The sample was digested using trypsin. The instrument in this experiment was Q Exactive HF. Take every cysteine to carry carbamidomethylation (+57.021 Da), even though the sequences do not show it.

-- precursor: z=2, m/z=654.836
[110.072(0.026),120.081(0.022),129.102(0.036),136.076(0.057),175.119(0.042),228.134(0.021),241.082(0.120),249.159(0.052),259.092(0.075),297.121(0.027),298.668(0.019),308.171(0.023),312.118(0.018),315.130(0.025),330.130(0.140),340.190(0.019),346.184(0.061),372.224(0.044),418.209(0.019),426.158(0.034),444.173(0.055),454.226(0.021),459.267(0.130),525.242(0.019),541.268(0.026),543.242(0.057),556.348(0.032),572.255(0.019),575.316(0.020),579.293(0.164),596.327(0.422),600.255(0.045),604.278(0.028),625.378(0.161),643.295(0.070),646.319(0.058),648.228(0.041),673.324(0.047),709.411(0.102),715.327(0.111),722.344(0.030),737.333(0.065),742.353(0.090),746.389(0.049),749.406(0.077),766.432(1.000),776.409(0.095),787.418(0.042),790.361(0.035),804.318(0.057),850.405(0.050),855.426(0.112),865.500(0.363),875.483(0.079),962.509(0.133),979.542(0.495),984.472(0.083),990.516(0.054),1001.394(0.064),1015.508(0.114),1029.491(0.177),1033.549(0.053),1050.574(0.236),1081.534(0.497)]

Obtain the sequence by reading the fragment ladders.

With m/z 654.836 and charge 2+, the precursor has a neutral mass of 1307.657 Da.

With water plus a proton (19.018) as the starting point, the y ladder from the C-terminus reads:
y1 175.119: +156.101 = R
y3 346.184: +171.065 = a gap that fits G + N (order open)
y4 459.267: +113.083 = L/I
y5 596.327: +137.060 = H
y6 709.411: +113.084 = L/I
y7 766.432: +57.021 = G
y8 865.500: +99.068 = V
y9 979.542: +114.042 = N
y10 1050.574: +71.032 = A
End of the y ladder to MH+: 258.09 = maybe E + E

In the b series, reading runs from the N-terminus and begins at a proton (1.007):
b2 259.092: +258.085 = maybe E + E
b3 330.130: +71.038 = A
b4 444.173: +114.043 = N
b5 543.242: +99.069 = V
b 850.405: +307.163 = a stretch of undetermined residues

Result: [gap 258.085]ANVGLHL[gap 171.065]R, incomplete where a mass is shown. Read L as L or I.

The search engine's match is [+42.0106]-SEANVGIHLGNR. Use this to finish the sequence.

[+42.0106]-SE accounts for the 258.085 gap (calc. 258.085).
GN accounts for the 171.065 gap (calc. 171.064).
Its calculated mass is 1307.658 Da, and the precursor gives 1307.657.

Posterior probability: 99%
Annotation: 110.072 [H immonium], 175.119 [y1], 241.082 [b2-H2O], 259.092 [b2], 297.121 [internal-EAN-H2O], 308.171 [internal-GIH], 312.118 [b3-H2O], 315.130 [internal-EAN], 330.130 [b3], 346.184 [y3], 426.158 [b4-H2O], 444.173 [b4], 459.267 [y4], 543.242 [b5], 596.327 [y5], 646.319 [p-NH3^2], 709.411 [y6], 749.406 [y7-NH3], 766.432 [y7], 850.405 [b8], 865.500 [y8], 962.509 [y9-NH3], 979.542 [y9], 1033.549 [y10-NH3], 1050.574 [y10]